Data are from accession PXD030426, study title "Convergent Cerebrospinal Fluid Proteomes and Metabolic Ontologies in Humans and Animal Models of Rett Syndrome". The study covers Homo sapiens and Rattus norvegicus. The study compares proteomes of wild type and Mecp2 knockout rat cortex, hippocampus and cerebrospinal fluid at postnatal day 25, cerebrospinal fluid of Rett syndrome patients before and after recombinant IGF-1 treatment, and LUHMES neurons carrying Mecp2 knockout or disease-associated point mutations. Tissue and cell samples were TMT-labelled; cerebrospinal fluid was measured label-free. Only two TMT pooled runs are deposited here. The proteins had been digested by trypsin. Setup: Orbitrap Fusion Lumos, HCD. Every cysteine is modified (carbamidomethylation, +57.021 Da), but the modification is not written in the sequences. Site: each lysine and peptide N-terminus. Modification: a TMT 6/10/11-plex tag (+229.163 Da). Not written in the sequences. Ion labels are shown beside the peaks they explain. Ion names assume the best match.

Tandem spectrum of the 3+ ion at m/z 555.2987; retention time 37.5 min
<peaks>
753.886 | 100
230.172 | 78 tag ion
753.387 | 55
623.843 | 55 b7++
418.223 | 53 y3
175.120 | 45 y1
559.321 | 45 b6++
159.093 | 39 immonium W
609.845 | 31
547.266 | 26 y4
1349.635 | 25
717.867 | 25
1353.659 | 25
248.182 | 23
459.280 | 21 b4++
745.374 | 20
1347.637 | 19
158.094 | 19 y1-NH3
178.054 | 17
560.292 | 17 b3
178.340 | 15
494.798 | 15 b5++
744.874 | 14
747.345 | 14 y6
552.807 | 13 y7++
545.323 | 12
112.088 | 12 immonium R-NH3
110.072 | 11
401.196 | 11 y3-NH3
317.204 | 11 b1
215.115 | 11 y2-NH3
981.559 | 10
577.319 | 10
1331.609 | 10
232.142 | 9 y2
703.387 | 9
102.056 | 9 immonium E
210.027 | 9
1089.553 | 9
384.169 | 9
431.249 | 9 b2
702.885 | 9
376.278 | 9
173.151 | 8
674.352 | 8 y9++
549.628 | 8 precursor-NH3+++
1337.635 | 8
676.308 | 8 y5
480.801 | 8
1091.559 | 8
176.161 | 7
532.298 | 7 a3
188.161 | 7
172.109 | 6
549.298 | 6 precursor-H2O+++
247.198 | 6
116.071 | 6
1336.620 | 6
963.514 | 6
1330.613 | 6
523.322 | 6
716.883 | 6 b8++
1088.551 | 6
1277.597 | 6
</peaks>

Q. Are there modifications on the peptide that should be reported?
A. No, none to report.

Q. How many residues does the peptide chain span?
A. Length: 10 residues.

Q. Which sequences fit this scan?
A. SNEKAEEWGR
P(correct): 0.99